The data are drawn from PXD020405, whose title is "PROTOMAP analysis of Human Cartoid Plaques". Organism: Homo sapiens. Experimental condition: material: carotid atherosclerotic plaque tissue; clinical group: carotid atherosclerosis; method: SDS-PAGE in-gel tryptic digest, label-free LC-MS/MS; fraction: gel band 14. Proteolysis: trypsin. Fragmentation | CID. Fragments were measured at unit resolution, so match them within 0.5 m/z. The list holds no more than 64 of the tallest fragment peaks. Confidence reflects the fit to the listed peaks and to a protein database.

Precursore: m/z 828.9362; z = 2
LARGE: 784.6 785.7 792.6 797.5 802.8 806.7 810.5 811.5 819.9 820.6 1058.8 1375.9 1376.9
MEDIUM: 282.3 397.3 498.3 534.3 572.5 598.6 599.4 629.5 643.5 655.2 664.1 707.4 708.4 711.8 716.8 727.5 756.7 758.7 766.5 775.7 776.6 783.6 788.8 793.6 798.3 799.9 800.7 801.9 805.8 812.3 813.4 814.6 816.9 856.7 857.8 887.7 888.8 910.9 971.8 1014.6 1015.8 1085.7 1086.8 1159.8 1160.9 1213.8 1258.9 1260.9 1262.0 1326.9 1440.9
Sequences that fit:
#1 SH[+57.0215]DTTSNTLAQLLAK (confidence 60%)
#2 [+57.0215]-SHDTTSNTLAQLLAK (confidence 5%)
Neutral mass: 1655.858 Da
Peak labels (best match): y5 572.5 | y6 +A 643.5 | y7 +L 756.7 | y9 +NT 971.8 | y10 +S 1058.8 | y11 +T 1159.8 | y12 +T 1260.9 | y13 +D 1375.9 | b2 +SH[+57.0215] 282.3 | b3 +D 397.3 | b4 +T 498.3 | b5 +T 599.4 | b9 1014.6 | b10 +A 1085.7 | b11 +Q 1213.8 | b12 +L 1326.9 | b12^2 664.1 | precursor-18^2 819.9 | b10 isotope 1086.8 | y11 isotope 1160.9 | y12 isotope 1262.0 | y13 isotope 1376.9